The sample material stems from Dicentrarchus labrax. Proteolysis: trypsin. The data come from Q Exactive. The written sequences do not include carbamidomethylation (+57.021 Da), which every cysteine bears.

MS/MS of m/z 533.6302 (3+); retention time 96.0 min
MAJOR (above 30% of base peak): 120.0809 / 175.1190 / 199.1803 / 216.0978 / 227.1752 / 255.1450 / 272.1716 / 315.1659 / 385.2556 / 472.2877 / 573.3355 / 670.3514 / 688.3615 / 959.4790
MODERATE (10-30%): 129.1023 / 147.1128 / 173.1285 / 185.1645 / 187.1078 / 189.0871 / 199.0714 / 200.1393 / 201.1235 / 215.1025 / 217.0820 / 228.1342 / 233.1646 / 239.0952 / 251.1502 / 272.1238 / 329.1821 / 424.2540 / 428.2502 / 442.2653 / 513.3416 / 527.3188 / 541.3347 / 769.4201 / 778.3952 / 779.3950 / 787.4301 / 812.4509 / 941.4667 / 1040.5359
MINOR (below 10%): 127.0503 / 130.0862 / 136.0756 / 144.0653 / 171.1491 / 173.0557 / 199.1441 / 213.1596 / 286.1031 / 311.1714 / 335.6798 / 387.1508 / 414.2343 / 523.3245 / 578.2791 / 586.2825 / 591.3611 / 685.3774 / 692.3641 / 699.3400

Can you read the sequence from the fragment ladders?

Precursor m/z = 533.6302, charge = 3+, neutral mass = 1597.869 Da.

From a start of water plus a proton (19.018), the y ions read from the C-terminal end:
y1 175.1190: +156.1012 = R
y2 272.1716: +97.0526 = P
y3 385.2556: +113.0840 = L/I
y4 472.2877: +87.0321 = S
y5 573.3355: +101.0478 = T
y6 688.3615: +115.0260 = D
y7 787.4301: +99.0686 = V
y9 959.4790: +172.0489 = maybe D + G; order not shown
Last y ion to whole peptide (MH+): 639.40 = an open gap

b series, read from the N-terminus, beginning at a proton (1.007):
b2 227.1752: +226.1679 = perhaps L/I + L/I
b4 442.2653: +215.0901 = maybe N + T, or Q + S; order not shown
b5 541.3347: +99.0694 = V
b? 812.4509: +271.1162 = maybe D + R; order not shown

Between the cleavages of b 541.3347 and y 959.4790, by the precursor mass: 99.07 = V

Result: <gap 226.1679><gap 215.0901>VV<gap 172.0489>VDTSLPR, incomplete where a mass is shown. L = Leu or Ile.

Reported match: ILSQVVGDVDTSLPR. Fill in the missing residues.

- IL: calculated 226.168, observed 226.1679
- SQ: calculated 215.091, observed 215.0901
- GD: calculated 172.048, observed 172.0489
Calculated mass 1597.868 Da; observed 1597.869 Da.

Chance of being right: 99%
Matched peaks: 688.3615 y6, 573.3355 y5, 472.2877 y4, 199.1803 a2, 216.0978 SQ internal, 272.1716 y2, 175.1190 y1, 315.1659 SQV internal, 227.1752 b2, 255.1450 y2-17, 959.4790 y9, 385.2556 y3, 670.3514 y6-18, 541.3347 b5, 428.2502 LSQV internal, 272.1238 VGD internal, 941.4667 y9-18, 201.1235 LS internal, 215.1025 DV internal, 189.0871 TS internal, 442.2653 b4, 787.4301 y7, 173.1285 LS-28 internal, 812.4509 b8, 769.4201 y7-18, 329.1821 LSQ internal, 424.2540 b4-18, 513.3416 a5, 187.1078 DV-28 internal, 1040.5359 y10-18, 217.0820 DT internal, 199.0714 DT-18 internal, 228.1342 y4-17(2+), 171.1491 VV-28 internal, 173.0557 GD internal, 199.1441 VV internal, 335.6798 y6-18(2+), 523.3245 b5-18, 311.1714 LSQ-18 internal, 414.2343 SQVV internal, 387.1508 GDVD internal